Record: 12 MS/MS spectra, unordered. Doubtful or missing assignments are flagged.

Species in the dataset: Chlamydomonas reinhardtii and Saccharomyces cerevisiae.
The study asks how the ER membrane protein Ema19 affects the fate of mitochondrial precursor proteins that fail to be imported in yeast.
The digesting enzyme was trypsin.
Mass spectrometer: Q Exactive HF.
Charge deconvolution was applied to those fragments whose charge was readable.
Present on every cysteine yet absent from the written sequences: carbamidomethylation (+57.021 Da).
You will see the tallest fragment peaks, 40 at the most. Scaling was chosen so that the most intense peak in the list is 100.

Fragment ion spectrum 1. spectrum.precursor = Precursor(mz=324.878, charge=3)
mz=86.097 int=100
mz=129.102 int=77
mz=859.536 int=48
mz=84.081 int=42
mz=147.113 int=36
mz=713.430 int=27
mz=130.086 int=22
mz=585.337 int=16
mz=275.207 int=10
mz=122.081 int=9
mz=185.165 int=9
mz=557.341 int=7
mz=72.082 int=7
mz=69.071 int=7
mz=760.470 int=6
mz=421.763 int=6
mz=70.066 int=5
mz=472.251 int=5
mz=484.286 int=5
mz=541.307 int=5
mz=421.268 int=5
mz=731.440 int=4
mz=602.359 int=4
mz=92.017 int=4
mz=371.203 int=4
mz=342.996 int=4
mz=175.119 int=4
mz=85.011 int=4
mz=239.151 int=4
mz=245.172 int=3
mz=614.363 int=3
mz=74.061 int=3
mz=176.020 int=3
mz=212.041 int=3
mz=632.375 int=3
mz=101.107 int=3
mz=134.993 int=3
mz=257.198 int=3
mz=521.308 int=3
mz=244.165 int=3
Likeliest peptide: IVRDTIKK - 99%
Calculated mass: 971.6128 Da
Assigned peaks:
| m/z | ion |
|---|---|
| 72.08 | immonium V |
| 74.06 | y1^2 |
| 84.08 | immonium K-NH3 |
| 86.10 | immonium L/I |
| 101.11 | immonium K |
| 129.10 | y1-H2O |
| 130.09 | y1-NH3 |
| 147.11 | y1 |
| 185.17 | a2 |
| 245.17 | y4^2 |
| 257.20 | y2-H2O |
| 275.21 | y2 |
| 371.20 | VRD internal |
| 421.27 | y7-H2O^2 |
| 421.76 | y7-NH3^2 |
| 472.25 | VRDT internal |
| 484.29 | b4 |
| 557.34 | a5 |
| 585.34 | b5 |
| 760.47 | y6 |
| 859.54 | y7 |

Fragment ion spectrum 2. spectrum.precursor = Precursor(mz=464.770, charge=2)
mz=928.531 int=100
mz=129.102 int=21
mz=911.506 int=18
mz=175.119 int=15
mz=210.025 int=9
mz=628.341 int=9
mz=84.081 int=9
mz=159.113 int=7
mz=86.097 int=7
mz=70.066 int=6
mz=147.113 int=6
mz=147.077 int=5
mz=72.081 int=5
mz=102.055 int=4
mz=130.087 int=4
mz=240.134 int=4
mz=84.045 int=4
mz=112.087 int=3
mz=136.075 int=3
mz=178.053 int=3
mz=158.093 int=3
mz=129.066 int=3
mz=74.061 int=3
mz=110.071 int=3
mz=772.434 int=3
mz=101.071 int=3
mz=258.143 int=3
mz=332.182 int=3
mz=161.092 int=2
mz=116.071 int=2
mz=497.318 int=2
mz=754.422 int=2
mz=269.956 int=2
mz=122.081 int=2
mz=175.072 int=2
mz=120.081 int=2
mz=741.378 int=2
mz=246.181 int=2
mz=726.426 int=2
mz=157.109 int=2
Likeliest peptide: RLQVQER - 65% / RGLAINER - 20% / RLQDLQR - 5%
The evidence is split between these peptides.
Assigned peaks (top candidate):
| m/z | ion |
|---|---|
| 72.08 | immonium V |
| 84.05 | immonium E-H2O |
| 86.10 | immonium L/I |
| 101.07 | immonium Q |
| 102.06 | immonium E |
| 112.09 | immonium R-NH3 |
| 157.11 | y1-H2O |
| 158.09 | y1-NH3 |
| 175.12 | y1 |
| 497.32 | b4 |
| 726.43 | a6 |
| 754.42 | b6 |
| 772.43 | y6 |
| 928.53 | precursor |

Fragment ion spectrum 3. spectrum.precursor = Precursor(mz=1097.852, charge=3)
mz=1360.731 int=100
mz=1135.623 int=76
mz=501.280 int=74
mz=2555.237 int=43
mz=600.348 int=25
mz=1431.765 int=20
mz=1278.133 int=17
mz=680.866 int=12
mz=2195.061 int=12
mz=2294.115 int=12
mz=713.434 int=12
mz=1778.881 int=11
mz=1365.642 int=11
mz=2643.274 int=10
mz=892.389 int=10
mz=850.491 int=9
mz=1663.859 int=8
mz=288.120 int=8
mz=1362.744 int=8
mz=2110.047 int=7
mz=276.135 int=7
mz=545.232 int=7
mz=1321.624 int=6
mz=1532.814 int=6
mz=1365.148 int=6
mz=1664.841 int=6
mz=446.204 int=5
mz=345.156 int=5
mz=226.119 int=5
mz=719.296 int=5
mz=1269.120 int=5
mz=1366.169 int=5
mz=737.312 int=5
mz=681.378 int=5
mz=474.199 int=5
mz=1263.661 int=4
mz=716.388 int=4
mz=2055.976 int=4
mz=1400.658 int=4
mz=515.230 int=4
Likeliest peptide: FGASEASSPYGQSMLDMTAPQPTSHIVPTQR - 99%
Calculated mass: 3290.5336 Da | From protein: SED5-binding protein 3 (SFB3, P38810)
Assigned peaks:
| m/z | ion |
|---|---|
| 226.12 | PQ internal |
| 276.14 | b3 |
| 288.12 | ASE internal |
| 345.16 | b4-H2O |
| 446.20 | PYGQ internal |
| 474.20 | b5-H2O |
| 501.28 | y4 |
| 545.23 | b6-H2O |
| 600.35 | y5 |
| 680.87 | y12^2 |
| 713.43 | y6 |
| 716.39 | y13^2 |
| 719.30 | b8-H2O |
| 737.31 | b8 |
| 850.49 | y7 |
| 1135.62 | y10 |
| 1263.66 | y11 |
| 1269.12 | y23-H2O^2 |
| 1278.13 | y23^2 |
| 1321.62 | y24^2 |
| 1360.73 | y12 |
| 1365.15 | y25^2 |
| 1365.64 | y25^2 iso1 |
| 1400.66 | y26^2 |
| 1431.77 | y13 |
| 1532.81 | y14 |
| 1663.86 | y15 |
| 1778.88 | y16 |
| 2110.05 | y19 |
| 2555.24 | y23 |

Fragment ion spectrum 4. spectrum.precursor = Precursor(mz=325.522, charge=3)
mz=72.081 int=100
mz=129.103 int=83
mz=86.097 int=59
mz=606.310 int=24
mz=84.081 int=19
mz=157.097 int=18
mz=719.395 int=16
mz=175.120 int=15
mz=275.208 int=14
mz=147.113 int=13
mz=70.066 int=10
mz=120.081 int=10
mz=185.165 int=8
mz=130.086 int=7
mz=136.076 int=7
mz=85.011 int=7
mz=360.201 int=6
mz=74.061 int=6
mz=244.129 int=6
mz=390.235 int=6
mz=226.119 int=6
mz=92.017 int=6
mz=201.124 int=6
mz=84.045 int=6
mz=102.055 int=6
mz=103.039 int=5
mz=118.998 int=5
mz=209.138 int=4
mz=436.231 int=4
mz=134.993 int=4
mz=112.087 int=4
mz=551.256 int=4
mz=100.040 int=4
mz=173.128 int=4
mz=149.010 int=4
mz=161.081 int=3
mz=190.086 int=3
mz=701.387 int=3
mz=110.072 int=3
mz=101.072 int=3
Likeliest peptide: VGVLSEDKK - 99%
Calculated mass: 973.5444 Da
Assigned peaks:
| m/z | ion |
|---|---|
| 72.08 | immonium V |
| 74.06 | y1^2 |
| 84.05 | immonium E-H2O |
| 84.08 | immonium K-NH3 |
| 86.10 | immonium L/I |
| 102.06 | immonium E |
| 129.10 | a2 |
| 130.09 | y1-NH3 |
| 147.11 | y1 |
| 157.10 | b2 |
| 173.13 | LS-CO internal |
| 201.12 | LS internal |
| 244.13 | DK internal |
| 275.21 | y2 |
| 360.20 | y6^2 |
| 390.24 | y3 |
| 606.31 | y5 |
| 701.39 | y6-H2O |
| 719.40 | y6 |

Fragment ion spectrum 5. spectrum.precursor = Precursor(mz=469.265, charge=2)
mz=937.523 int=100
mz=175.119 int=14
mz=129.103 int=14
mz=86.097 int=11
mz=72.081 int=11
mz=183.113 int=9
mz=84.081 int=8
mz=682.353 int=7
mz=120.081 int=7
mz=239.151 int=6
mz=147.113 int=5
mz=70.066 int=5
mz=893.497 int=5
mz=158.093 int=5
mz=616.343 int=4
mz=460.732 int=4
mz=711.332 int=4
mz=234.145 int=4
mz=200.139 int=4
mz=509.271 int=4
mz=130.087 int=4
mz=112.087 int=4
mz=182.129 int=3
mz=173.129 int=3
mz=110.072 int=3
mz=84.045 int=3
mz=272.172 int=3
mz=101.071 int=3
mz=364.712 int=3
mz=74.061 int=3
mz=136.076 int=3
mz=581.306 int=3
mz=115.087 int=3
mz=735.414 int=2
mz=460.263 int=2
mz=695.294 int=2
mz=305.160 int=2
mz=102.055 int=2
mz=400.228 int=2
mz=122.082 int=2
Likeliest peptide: VRTSATFR - 99%
Calculated mass: 936.5141 Da | From protein: Large ribosomal subunit protein uL23 (RPL25, P04456)
Assigned peaks:
| m/z | ion |
|---|---|
| 72.08 | immonium V |
| 74.06 | immonium T |
| 112.09 | immonium R-NH3 |
| 120.08 | immonium F |
| 158.09 | y1-NH3 |
| 175.12 | y1 |
| 239.15 | b2-NH3 |
| 305.16 | y2-NH3 |
| 460.26 | precursor-H2O^2 |
| 581.31 | y5 |
| 616.34 | b6 |
| 682.35 | y6 |
| 937.52 | precursor |

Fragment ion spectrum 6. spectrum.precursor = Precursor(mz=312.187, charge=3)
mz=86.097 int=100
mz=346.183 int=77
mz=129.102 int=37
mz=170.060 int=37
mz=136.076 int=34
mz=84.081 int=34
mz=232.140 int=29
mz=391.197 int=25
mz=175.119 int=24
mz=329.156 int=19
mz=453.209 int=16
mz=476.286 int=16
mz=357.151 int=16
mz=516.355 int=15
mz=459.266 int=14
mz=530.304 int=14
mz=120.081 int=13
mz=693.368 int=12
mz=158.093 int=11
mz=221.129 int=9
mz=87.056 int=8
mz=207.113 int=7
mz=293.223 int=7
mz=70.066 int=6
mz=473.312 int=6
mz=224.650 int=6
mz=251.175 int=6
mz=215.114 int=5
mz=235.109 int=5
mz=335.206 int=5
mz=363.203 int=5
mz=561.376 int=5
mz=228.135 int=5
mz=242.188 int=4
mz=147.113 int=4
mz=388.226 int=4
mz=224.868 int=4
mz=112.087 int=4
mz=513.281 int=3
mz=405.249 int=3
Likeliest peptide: LKYALNGR - 98%
Calculated mass: 933.5396 Da | From protein: Small ribosomal subunit protein eS4B (RPS4B, P0CX36)
Assigned peaks:
| m/z | ion |
|---|---|
| 84.08 | immonium K-NH3 |
| 86.10 | immonium L/I |
| 87.06 | immonium N |
| 112.09 | immonium R-NH3 |
| 136.08 | immonium Y |
| 158.09 | y1-NH3 |
| 175.12 | y1 |
| 207.11 | YA-CO internal |
| 215.11 | y2-NH3 |
| 228.14 | LN internal |
| 232.14 | y2 |
| 235.11 | YA internal |
| 242.19 | b2 |
| 329.16 | y3-NH3 |
| 346.18 | y3 |
| 363.20 | KYA internal |
| 388.23 | b3-NH3 |
| 405.25 | b3 |
| 459.27 | y4 |
| 476.29 | b4 |
| 513.28 | y5-NH3 |
| 530.30 | y5 |
| 693.37 | y6 |

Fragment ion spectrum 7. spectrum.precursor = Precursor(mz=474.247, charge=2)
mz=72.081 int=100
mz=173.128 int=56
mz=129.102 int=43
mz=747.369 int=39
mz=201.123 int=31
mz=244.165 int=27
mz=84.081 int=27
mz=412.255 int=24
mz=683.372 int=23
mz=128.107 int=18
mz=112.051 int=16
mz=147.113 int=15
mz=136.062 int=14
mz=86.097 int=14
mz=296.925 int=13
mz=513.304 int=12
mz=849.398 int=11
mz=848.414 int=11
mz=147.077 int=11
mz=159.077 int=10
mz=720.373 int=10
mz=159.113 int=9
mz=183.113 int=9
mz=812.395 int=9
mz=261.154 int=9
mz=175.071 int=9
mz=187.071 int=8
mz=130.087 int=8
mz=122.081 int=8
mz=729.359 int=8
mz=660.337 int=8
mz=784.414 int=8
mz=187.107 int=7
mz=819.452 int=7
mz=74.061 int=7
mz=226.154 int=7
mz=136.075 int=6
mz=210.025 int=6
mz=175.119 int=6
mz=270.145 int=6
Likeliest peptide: VTSM[Oxidation]TPAPK - 99%
Calculated mass: 946.4794 Da | From protein: Large ribosomal subunit protein eL36A (RPL36A, P05745)
Assigned peaks:
| m/z | ion |
|---|---|
| 72.08 | immonium V |
| 74.06 | immonium T |
| 84.08 | immonium K-NH3 |
| 129.10 | y1-H2O |
| 130.09 | y1-NH3 |
| 147.11 | y1 |
| 173.13 | a2 |
| 183.11 | b2-H2O |
| 201.12 | b2 |
| 226.15 | y2-H2O |
| 244.17 | y2 |
| 270.15 | b3-H2O |
| 412.26 | y4 |
| 513.30 | y5 |
| 660.34 | y6 |
| 683.37 | y7-CH4SO |
| 729.36 | y7-H2O |
| 747.37 | y7 |
| 784.41 | y8-CH4SO |
| 848.41 | y8 |

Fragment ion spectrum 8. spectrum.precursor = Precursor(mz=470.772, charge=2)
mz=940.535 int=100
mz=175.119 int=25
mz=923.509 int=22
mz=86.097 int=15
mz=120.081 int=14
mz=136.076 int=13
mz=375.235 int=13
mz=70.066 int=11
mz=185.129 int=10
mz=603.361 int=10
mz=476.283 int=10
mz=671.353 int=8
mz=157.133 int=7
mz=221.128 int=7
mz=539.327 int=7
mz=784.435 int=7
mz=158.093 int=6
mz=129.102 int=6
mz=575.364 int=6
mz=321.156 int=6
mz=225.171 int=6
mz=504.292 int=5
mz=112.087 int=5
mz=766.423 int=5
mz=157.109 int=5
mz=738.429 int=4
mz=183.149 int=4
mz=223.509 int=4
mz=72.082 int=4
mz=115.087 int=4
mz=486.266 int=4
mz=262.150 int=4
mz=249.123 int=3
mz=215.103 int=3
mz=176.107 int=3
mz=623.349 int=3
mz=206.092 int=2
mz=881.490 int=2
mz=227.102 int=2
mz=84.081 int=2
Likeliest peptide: RIAYVYR - 99%
Calculated mass: 939.5290 Da
Assigned peaks:
| m/z | ion |
|---|---|
| 72.08 | immonium V |
| 86.10 | immonium L/I |
| 112.09 | immonium R-NH3 |
| 136.08 | immonium Y |
| 157.11 | y1-H2O |
| 158.09 | y1-NH3 |
| 175.12 | y1 |
| 321.16 | y2-NH3 |
| 504.29 | b4 |
| 575.36 | a5 |
| 603.36 | b5 |
| 671.35 | y5 |
| 738.43 | a6 |
| 766.42 | b6 |
| 784.44 | y6 |
| 940.54 | precursor |

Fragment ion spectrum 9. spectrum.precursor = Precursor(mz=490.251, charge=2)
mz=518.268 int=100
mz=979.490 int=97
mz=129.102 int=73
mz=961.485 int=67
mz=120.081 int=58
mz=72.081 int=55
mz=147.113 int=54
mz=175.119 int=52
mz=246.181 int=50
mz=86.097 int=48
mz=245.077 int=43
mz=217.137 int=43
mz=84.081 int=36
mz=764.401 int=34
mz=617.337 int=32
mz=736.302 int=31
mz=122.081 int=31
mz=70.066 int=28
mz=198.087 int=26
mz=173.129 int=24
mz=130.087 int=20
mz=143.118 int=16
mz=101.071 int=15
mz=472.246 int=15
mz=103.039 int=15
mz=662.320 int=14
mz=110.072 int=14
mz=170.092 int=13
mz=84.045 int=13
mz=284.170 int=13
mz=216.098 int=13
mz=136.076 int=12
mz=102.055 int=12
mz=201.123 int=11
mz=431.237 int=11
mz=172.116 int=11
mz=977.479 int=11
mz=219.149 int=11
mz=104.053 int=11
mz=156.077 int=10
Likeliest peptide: QSFVSQQR - 99%
Calculated mass: 978.4883 Da | From protein: Protein KRI1 (KRI1, P42846)
Assigned peaks:
| m/z | ion |
|---|---|
| 72.08 | immonium V |
| 84.05 | immonium Q-NH3 |
| 101.07 | a1 |
| 120.08 | immonium F |
| 175.12 | y1 |
| 198.09 | b2-H2O |
| 216.10 | b2 |
| 431.24 | y3 |
| 518.27 | y4 |
| 617.34 | y5 |
| 764.40 | y6 |
| 979.49 | precursor |

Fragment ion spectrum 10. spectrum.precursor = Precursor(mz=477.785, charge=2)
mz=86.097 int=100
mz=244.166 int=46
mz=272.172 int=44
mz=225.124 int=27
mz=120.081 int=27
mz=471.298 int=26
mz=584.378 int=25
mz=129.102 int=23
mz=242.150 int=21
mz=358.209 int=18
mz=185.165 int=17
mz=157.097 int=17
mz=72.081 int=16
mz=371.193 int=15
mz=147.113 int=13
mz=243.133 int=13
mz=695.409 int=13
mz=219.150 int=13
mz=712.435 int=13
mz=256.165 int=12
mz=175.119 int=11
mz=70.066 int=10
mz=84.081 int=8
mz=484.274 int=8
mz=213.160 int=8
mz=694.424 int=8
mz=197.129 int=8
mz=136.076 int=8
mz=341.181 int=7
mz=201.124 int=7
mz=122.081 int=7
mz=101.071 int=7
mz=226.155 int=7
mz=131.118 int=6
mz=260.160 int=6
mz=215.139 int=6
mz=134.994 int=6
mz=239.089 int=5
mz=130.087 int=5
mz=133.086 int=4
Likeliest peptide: [Acetyl]-SLQLLNPK - 99%
Calculated mass: 953.5546 Da | From protein: T-complex protein 1 subunit zeta (CCT6, P39079)
Assigned peaks:
| m/z | ion |
|---|---|
| 70.07 | immonium P |
| 84.08 | immonium K-NH3 |
| 86.10 | immonium L/I |
| 101.07 | immonium Q |
| 129.10 | y1-H2O |
| 130.09 | y1-NH3 |
| 147.11 | y1 |
| 215.14 | a2 |
| 225.12 | b2-H2O |
| 226.16 | y2-H2O |
| 242.15 | LQ internal |
| 243.13 | b2 |
| 244.17 | y2 |
| 341.18 | y3-NH3 |
| 358.21 | y3 |
| 371.19 | b3 |
| 471.30 | y4 |
| 484.27 | b4 |
| 584.38 | y5 |
| 695.41 | y6-NH3 |
| 712.44 | y6 |

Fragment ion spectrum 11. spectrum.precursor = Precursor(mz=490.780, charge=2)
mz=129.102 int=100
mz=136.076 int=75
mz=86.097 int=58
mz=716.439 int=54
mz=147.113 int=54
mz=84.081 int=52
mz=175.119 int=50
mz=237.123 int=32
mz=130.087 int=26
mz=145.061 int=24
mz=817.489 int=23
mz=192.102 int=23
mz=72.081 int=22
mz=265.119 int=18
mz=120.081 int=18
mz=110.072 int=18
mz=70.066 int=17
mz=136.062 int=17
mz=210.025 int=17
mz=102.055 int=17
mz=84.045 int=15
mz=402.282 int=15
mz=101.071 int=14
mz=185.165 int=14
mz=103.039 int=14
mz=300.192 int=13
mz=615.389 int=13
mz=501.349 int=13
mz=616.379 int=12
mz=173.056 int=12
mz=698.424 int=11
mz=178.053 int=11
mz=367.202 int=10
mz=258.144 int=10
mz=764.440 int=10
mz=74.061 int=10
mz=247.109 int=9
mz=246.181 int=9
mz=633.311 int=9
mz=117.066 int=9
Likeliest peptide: YTTNVVKR - 99%
Calculated mass: 979.5451 Da | From protein: Tricalbin-2 (TCB2, P48231)
Assigned peaks:
| m/z | ion |
|---|---|
| 72.08 | immonium V |
| 74.06 | immonium T |
| 84.08 | immonium K-NH3 |
| 136.08 | immonium Y |
| 175.12 | y1 |
| 237.12 | a2 |
| 247.11 | b2-H2O |
| 265.12 | b2 |
| 402.28 | y3 |
| 501.35 | y4 |
| 615.39 | y5 |
| 698.42 | y6-H2O |
| 716.44 | y6 |
| 817.49 | y7 |

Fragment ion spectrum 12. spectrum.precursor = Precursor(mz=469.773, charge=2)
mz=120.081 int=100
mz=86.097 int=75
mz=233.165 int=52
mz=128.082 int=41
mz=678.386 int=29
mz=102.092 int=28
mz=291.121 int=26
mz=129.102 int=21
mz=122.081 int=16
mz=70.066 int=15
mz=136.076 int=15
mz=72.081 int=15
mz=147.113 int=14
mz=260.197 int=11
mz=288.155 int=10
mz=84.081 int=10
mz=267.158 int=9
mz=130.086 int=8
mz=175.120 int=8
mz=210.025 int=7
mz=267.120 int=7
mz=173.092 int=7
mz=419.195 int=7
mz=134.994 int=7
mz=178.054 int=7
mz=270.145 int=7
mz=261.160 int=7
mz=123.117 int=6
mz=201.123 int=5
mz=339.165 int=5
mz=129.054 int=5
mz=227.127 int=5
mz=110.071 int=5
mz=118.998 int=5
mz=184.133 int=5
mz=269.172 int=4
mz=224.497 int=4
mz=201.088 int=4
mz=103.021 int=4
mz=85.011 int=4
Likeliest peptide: FLSSLMLK - 90%
Calculated mass: 937.5307 Da | From protein: Chitin synthase 3 (CHS3, P29465)
Assigned peaks:
| m/z | ion |
|---|---|
| 84.08 | immonium K-NH3 |
| 86.10 | immonium L/I |
| 120.08 | immonium F |
| 129.10 | y1-H2O |
| 130.09 | y1-NH3 |
| 147.11 | y1 |
| 201.12 | LS internal |
| 233.17 | a2 |
| 260.20 | y2 |
| 261.16 | b2 |
| 270.15 | LSS-H2O internal |
| 288.16 | LSS internal |
| 419.20 | SSLM internal |
| 678.39 | y6 |